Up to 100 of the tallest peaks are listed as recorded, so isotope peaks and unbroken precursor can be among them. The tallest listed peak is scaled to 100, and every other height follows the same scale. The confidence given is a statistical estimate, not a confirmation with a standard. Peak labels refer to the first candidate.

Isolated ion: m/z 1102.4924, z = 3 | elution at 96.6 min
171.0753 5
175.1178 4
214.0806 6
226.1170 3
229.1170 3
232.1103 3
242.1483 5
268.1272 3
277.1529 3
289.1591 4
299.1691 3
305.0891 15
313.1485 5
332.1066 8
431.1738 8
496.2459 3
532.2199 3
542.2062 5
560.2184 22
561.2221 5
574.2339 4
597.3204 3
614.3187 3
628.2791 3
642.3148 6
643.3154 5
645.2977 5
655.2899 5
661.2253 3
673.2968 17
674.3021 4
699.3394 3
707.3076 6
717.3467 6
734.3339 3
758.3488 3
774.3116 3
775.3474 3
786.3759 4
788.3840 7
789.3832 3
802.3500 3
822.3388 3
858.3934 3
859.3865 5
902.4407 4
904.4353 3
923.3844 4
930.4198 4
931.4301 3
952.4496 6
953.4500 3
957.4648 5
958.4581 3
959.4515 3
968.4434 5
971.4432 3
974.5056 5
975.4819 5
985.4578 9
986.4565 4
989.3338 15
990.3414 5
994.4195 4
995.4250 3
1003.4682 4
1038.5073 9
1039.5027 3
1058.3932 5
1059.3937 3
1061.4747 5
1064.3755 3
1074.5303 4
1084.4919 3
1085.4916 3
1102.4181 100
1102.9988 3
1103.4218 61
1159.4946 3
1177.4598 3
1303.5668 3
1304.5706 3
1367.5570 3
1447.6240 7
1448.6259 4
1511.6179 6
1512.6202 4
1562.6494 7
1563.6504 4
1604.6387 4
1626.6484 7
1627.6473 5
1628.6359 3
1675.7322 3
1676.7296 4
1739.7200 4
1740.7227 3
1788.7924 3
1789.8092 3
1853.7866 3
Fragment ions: {"305.0891": "b3", "496.2459": "y4-CH4SO", "643.3154": "y5-CH4SO", "707.3076": "y5", "822.3388": "y6", "859.3865": "y7-CH4SO", "923.3844": "y7", "930.4198": "y8-CH4SO", "931.4301": "y8-CH4SO 13C", "994.4195": "y8", "995.4250": "y8 13C", "1064.3755": "b10", "1177.4598": "b11", "1367.5570": "y12", "1447.6240": "y14-CH4SO", "1448.6259": "y14-CH4SO 13C", "1511.6179": "y14", "1512.6202": "y14 13C", "1562.6494": "y15-CH4SO", "1563.6504": "y15-CH4SO 13C", "1626.6484": "y15", "1627.6473": "y15 13C", "1675.7322": "y16-CH4SO", "1676.7296": "y16-CH4SO 13C", "1739.7200": "y16", "1740.7227": "y16 13C"}
Best hit: SGC(+57.02)VDTEEADIYLLIDGSGSTQATDFHEM(+15.99)K (high)
Mods: carbamidomethylation on C3 and oxidation on M29; Chemical formula: C138H213N35O55S2; Cleavages seen: 11 of 29; Organism: Homo sapiens; Observed mass: 3304.455 Da

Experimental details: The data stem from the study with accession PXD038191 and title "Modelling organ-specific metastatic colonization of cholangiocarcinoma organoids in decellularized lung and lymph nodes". The sample is from Homo sapiens. Recorded for this sample: material: decellularized lung tissue. The digest was prepared with trypsin. Which instrument and fragmentation? Orbitrap Fusion Lumos and HCD.